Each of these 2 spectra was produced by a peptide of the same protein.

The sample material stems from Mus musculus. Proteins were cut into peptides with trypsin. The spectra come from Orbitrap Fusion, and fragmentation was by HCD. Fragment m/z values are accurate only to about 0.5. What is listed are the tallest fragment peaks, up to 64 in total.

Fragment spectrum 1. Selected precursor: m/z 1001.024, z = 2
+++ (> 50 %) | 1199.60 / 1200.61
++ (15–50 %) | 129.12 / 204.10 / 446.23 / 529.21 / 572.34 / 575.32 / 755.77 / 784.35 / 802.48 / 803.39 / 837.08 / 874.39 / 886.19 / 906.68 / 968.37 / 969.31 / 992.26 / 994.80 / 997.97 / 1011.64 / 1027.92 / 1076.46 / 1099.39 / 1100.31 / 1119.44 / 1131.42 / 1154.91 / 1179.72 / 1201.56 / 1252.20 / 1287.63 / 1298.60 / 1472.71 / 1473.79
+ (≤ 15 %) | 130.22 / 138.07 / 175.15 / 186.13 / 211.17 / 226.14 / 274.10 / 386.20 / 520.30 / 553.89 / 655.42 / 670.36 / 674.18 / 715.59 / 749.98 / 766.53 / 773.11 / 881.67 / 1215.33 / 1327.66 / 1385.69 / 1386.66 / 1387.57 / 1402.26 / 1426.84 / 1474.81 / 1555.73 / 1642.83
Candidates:
#1 TEKGLSSVPEVAEVEPTTK (99%)
Identified fragments:
ion	m/z
y4+	446.23
y5+	575.32
y7+	803.39
y8+	874.39
y11+	1199.60
y12+	1298.60
y13+	1385.69
y14+	1472.71
y16+	1642.83
y17++	886.19
b5+	529.21
b8+	802.48
b13+	1327.66
b14+	1426.84
b15+	1555.73
y1-H2O+	129.12
b8-H2O+	784.35
precursor-H2O++	992.26
y11+ 13C	1200.61
y13+ 13C	1386.66
y14+ 13C	1473.79

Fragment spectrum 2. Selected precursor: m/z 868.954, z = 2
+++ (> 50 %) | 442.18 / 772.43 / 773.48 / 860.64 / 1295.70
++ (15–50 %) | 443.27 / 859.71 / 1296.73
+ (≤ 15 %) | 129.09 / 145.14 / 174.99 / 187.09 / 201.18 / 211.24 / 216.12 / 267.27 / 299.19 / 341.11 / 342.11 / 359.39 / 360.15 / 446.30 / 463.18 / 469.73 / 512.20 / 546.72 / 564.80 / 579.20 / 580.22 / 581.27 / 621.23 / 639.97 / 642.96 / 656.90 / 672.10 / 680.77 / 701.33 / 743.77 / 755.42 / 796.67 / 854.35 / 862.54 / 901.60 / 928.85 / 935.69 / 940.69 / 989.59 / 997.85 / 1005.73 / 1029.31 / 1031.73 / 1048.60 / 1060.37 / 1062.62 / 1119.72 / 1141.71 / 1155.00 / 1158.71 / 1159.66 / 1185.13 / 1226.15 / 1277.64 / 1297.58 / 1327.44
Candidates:
#1 ARVDHGAEIITQSPSR (99%)
Identified fragments:
ion	m/z
y1+	174.99
y3+	359.39
y4+	446.30
y8+	901.60
y11+	1158.71
y12+	1295.70
y14++	755.42
b4+	442.18
b5+	579.20
b10+	1062.62
y3-NH3+	342.11
y11-NH3+	1141.71
y12-H2O+	1277.64
b2-NH3+	211.24
a3+	299.19
precursor-H2O++	859.71
b4+ 13C	443.27
y11+ 13C	1159.66
y12+ 13C	1296.73

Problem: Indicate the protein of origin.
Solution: Microtubule-associated protein 2 (Map2, P20357).